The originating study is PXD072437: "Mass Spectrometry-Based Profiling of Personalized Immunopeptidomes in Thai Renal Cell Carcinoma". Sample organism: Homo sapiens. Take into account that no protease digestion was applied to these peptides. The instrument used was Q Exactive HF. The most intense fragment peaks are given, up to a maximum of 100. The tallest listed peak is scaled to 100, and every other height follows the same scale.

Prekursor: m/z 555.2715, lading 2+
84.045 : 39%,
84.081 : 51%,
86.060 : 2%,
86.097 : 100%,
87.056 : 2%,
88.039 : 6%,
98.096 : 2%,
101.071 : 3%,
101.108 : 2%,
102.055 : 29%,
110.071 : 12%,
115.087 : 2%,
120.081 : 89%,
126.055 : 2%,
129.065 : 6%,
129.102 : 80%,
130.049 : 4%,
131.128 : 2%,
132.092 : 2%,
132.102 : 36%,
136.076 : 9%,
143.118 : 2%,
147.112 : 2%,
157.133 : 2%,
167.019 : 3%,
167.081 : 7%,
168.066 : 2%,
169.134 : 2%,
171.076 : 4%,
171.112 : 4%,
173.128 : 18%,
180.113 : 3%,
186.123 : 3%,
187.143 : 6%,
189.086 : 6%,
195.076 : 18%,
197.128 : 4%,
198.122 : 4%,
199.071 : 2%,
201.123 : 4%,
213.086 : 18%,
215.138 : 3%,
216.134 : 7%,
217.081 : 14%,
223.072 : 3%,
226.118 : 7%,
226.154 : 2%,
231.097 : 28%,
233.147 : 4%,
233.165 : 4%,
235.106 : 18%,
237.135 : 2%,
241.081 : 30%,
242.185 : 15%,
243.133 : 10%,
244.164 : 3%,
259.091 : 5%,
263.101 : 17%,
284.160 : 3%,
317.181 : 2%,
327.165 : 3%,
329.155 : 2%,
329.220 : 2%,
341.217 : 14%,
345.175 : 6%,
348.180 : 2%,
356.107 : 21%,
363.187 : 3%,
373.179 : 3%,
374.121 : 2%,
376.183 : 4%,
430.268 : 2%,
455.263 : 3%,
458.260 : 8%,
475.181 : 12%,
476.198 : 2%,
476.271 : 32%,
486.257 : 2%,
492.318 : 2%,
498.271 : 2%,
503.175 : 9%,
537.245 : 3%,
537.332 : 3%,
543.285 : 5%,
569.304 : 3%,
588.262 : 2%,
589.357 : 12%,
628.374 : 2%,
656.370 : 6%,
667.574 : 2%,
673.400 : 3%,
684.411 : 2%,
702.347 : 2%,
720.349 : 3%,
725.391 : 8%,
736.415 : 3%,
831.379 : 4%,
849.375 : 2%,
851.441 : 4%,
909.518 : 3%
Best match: EEDFIKSEL, probability 0.99
Monoisotopic mass: 1108.5288 Da
Error: -0.3 ppm
Share of listed intensity explained: 63%
Protein: Coactosin-like protein (COTL1, Q14019)
Observed mass: 1108.528 Da
Peak annotations:
* 84.045 = immonium E-H2O
* 84.081 = immonium K-NH3
* 86.097 = immonium L/I
* 88.039 = immonium D
* 101.108 = immonium K
* 102.055 = a1
* 120.081 = immonium F
* 132.102 = y1
* 189.086 = internal-SE-CO
* 198.122 = internal-KS-H2O
* 199.071 = internal-SE-H2O
* 216.134 = internal-KS
* 217.081 = internal-SE
* 231.097 = a2
* 235.106 = internal-DF-CO
* 241.081 = b2-H2O
* 242.185 = internal-IK
* 243.133 = y2-H2O
* 259.091 = b2
* 263.101 = internal-DF
* 327.165 = internal-KSE-H2O
* 329.220 = internal-IKS
* 345.175 = internal-KSE
* 348.180 = y3
* 356.107 = b3-H2O
* 373.179 = b6-NH3(2+)
* 374.121 = b3
* 458.260 = y4-H2O
* 476.271 = y4
* 503.175 = b4-H2O
* 589.357 = y5
* 736.415 = y6
* 831.379 = b7-H2O
* 851.441 = y7